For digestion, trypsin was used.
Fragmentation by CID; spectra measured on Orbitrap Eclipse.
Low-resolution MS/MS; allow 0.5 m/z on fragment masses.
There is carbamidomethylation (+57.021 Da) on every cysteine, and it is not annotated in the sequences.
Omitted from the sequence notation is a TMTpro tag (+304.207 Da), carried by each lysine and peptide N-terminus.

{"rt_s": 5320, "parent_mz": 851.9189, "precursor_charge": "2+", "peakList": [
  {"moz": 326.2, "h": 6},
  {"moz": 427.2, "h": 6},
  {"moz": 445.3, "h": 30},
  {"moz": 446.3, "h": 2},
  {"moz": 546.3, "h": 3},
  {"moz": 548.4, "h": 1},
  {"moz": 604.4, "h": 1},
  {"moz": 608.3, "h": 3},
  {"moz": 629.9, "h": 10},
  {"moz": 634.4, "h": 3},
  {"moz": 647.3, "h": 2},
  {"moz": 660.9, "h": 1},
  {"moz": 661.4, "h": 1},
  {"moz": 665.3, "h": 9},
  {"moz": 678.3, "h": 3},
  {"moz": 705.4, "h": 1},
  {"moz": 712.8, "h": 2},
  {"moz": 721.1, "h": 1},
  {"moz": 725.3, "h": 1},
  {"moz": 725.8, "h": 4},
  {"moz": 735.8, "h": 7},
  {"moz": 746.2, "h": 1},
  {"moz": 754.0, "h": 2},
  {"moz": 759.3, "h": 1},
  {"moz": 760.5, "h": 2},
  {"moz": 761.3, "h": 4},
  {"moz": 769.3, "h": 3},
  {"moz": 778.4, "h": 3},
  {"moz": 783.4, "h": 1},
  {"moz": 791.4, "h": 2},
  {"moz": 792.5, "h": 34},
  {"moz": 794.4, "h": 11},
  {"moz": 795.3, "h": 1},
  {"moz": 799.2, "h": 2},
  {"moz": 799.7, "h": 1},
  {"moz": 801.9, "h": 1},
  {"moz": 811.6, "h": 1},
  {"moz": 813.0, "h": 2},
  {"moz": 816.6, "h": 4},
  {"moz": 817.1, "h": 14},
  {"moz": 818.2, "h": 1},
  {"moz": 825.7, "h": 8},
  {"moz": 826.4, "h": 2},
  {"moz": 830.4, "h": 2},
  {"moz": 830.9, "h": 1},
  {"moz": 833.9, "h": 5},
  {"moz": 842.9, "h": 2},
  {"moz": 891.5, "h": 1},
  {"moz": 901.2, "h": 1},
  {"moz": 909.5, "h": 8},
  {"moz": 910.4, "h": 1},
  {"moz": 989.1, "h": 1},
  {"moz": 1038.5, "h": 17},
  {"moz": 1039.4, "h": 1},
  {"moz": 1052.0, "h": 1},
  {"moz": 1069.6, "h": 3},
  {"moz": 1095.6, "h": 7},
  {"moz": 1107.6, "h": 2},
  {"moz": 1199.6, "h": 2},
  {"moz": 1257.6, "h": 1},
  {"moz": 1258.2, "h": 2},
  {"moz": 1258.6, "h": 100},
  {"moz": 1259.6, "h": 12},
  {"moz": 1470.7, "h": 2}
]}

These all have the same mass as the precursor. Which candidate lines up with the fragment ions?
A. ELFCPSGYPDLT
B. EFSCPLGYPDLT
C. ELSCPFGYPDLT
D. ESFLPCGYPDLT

Choose C, ELSCPFGYPDLT.

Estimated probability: 99%
Peak labels: y4-H2O 427.2 | y4 445.3 | y4+i 446.3 | y5 608.3 | b3 634.4 | y6 665.3 | b4 794.4 | b4+i 795.3 | precursor-H2O^2 842.9 | y8 909.5 | y8+i 910.4 | b6 1038.5 | b6+i 1039.4 | y9 1069.6 | b7 1095.6 | b8 1258.6 | b8+i 1259.6 | b10 1470.7